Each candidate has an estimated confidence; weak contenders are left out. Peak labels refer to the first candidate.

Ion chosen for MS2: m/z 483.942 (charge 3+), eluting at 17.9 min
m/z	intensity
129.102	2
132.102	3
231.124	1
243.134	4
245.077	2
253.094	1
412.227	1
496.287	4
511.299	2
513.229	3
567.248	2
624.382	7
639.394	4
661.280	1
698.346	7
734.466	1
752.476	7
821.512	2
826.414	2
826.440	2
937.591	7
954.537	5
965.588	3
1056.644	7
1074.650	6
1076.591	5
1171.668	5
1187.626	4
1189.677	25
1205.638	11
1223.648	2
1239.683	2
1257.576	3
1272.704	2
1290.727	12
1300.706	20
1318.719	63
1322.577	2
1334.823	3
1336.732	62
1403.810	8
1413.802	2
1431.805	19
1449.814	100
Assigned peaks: y1 (132.102); y4 (513.229); y6 (698.346); y7 (826.440); y8 (954.537); y10 (1239.683); y11 (1336.732); b4 (496.287); b5 (624.382); b6 (752.476); b8 (937.591); b9 (1074.650); b10 (1189.677); b11 (1318.719); y2-H2O (243.134); b6-H2O (734.466); b9-H2O (1056.644); b10-H2O (1171.668); b11-H2O (1300.706); a11 (1290.727); precursor (1449.814); DE internal (245.077); HD internal (253.094); PREK internal (511.299); PREKK internal (639.394)
Peptide: LPREKKGKHDEL
How sure: 99%
Mods: none; Elemental formula: C63H108N20O19; Calculated mass: 1448.8100 Da; Intensity explained: 83%; Backbone bonds with an ion: 9 of 11; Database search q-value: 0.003; Source protein: 5'-3' exoribonuclease 2 (XRN2, Q9H0D6); Position in protein: 279-290; Taxon: Homo sapiens; Observed mass: 1448.804 Da; Order taken from the database: R3-E4, G7-K8

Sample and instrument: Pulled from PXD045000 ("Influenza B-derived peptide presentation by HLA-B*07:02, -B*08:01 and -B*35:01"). Origin (species): Homo sapiens. The sample: strain: C1R.B*07:02; material: B-lymphoblastoid cells; genotype: transfected with HLA-B*07:02; treatment: uninfected; extract: HLA class I peptides immunopurified with W6/32 antibody; fraction: pool 9. There was no protease digestion in this experiment. MS used: Q Exactive.